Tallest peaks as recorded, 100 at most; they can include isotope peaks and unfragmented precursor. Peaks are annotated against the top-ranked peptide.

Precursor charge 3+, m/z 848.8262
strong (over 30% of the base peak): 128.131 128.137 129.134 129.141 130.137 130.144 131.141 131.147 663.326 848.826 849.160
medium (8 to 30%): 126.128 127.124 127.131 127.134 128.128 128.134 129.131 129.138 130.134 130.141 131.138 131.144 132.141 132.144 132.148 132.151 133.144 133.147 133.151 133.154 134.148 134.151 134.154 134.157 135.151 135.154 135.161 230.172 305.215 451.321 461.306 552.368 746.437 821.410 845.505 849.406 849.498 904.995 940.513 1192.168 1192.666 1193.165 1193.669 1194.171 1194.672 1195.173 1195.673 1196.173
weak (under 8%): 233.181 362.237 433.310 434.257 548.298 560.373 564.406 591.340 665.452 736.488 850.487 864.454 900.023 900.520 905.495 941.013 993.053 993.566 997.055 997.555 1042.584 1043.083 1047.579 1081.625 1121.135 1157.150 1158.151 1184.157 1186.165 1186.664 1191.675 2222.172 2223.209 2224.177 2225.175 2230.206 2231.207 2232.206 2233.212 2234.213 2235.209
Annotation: 451.321 y1 +K[TMTpro], 552.368 y2 +T, 665.452 y3 +L, 736.488 y4 +A, 850.487 y12^2, 900.023 y13^2 +V, 993.053 y15^2 +GE, 1042.584 y16^2 +V, 362.237 b1 +[TMTpro]-G, 461.306 b2 +V, 560.373 b3 +V, 746.437 b5 +GE, 845.505 b6 +V, 904.995 b14^2, 940.513 b15^2 +A, 997.055 b16^2 +L, 1047.579 b17^2 +T, 1081.625 b8-NH3, 433.310 a2, 848.826 precursor^3, 305.215 whole tag, 126.128 reporter ion, 127.124 reporter ion, 127.131 reporter ion, 127.134 reporter ion, 128.128 reporter ion, 128.131 reporter ion, 128.134 reporter ion, 128.137 reporter ion, 129.131 reporter ion, 129.134 reporter ion, 129.138 reporter ion, 129.141 reporter ion, 130.134 reporter ion, 130.137 reporter ion, 130.141 reporter ion, 130.144 reporter ion, 131.138 reporter ion, 131.141 reporter ion, 131.144 reporter ion, 131.147 reporter ion, 132.141 reporter ion, 132.144 reporter ion, 132.148 reporter ion, 132.151 reporter ion, 133.144 reporter ion, 133.147 reporter ion, 133.151 reporter ion, 133.154 reporter ion, 134.148 reporter ion, 134.151 reporter ion, 134.154 reporter ion, 134.157 reporter ion, 135.151 reporter ion, 135.154 reporter ion, 135.161 reporter ion, 849.160 precursor^3 M+1, 849.498 precursor^3 M+2, 900.520 y13^2 M+1, 905.495 b14^2 M+1, 941.013 b15^2 M+1, 997.555 b16^2 M+1, 1043.083 y16^2 M+1
Leading candidate: [TMTpro]-GVVGEVPRPEQVQEALTK[TMTpro]
Probability correct: 99%
Modified residues: a TMTpro tag on the N-terminus and a TMTpro tag on K18; Chemical formula: C100[13C]14H192N26[15N]4O34; Mass error: -0.0 ppm; Explained intensity: 73%; Backbone bonds with an ion: 9 of 17; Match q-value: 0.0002; Protein match: Separin (ESPL1, Q14674); Location: 1977-1994; Organism: Homo sapiens

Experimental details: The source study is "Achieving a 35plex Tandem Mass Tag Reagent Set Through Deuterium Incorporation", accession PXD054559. The sample is from Homo sapiens. Sample conditions: material: cells. Peptides were generated by digestion with trypsin. Peptides were fragmented with HCD.